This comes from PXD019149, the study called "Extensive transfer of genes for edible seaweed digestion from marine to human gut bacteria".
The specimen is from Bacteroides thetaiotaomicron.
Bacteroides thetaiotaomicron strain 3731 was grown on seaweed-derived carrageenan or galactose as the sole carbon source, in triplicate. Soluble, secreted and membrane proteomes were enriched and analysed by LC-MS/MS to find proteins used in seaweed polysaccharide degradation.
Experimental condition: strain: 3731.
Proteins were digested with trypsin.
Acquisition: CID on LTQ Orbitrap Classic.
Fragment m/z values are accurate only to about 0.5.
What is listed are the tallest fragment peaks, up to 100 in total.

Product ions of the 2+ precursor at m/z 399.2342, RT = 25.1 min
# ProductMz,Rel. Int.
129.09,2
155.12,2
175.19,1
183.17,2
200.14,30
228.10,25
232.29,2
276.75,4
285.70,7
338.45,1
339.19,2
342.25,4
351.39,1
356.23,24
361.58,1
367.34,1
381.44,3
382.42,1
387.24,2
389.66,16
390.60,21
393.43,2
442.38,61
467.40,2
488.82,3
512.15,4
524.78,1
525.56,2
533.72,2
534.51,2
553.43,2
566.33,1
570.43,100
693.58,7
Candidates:
- NIQPLGR | 0.99
Mods: none; Elemental formula: C34H60N12O10; Monoisotopic mass: 796.4555 Da; Error: -2.1 ppm; Share of listed intensity explained: 82%; Protein match: Tail fiber domain-containing protein (GAN91_03070, A0A1G1U954); Position in protein: 115-121; Order not fixed by the main ion series: P4-L5
Peak assignments: 175.19 -> y_1, 232.29 -> y_2, 442.38 -> y_4, 570.43 -> y_5, 285.70 -> y_5(2+), 342.25 -> y_6(2+), 228.10 -> b_2, 356.23 -> b_3, 553.43 -> y_5-17, 339.19 -> b_3-17, 200.14 -> a_2, 390.60 -> precursor-18(2+)